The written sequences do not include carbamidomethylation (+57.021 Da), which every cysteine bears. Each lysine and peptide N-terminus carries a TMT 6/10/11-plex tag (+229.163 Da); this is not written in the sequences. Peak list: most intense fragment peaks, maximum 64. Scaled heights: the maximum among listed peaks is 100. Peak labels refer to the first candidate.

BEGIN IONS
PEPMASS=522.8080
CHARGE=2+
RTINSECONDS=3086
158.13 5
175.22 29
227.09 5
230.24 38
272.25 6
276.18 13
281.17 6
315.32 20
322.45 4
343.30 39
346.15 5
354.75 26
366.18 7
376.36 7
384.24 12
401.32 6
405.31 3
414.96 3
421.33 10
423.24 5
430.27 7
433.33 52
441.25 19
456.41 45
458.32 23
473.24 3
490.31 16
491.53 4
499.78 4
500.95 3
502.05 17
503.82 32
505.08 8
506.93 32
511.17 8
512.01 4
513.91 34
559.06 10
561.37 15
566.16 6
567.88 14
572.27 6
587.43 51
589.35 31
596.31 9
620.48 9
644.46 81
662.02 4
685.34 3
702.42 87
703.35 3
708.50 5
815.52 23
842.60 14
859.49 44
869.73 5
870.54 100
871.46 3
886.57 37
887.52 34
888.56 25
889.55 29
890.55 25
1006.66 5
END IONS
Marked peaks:
- 158.13: y1-NH3
- 175.22: y1
- 315.32: a1
- 343.30: b1
- 384.24: y3-NH3
- 401.32: y3
- 441.25: y4-NH3
- 456.41: b2
- 458.32: y4
- 513.91: p-H2O++
- 572.27: y5-NH3
- 587.43: b3
- 589.35: y5
- 644.46: b4
- 685.34: y6-NH3
- 702.42: y6
- 703.35: y6 isotope
- 842.60: a6
- 870.54: b6
- 871.46: b6 isotope
Putative IDs:
1. ILMGPER - 99%
Elemental formula: C43[13C]4H82N11[15N]O12S
Monoisotopic mass: 1043.6000 Da
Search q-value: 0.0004
Source protein: ATP-dependent zinc metalloprotease YME1L1 (YME1L1, Q96TA2)
Precursor neutral mass: 1043.601 Da
Residues the ladder does not order: P5-E6

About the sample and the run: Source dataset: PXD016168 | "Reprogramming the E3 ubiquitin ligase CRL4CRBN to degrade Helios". Sample source (organism): Homo sapiens. Experimental condition: run type: fraction series; strain: Jurkat; material: cells; health: T-cell acute lymphoblastic leukemia cell line; time: 4 hours; tmt channels: vehicle (DMSO) x3, ALV1 1 µM, ALV2 1 µM; fraction: 11. The protein sample was treated with trypsin for digestion. Run on Orbitrap Fusion Lumos, fragmented with CID. Fragment m/z values are accurate only to about 0.5.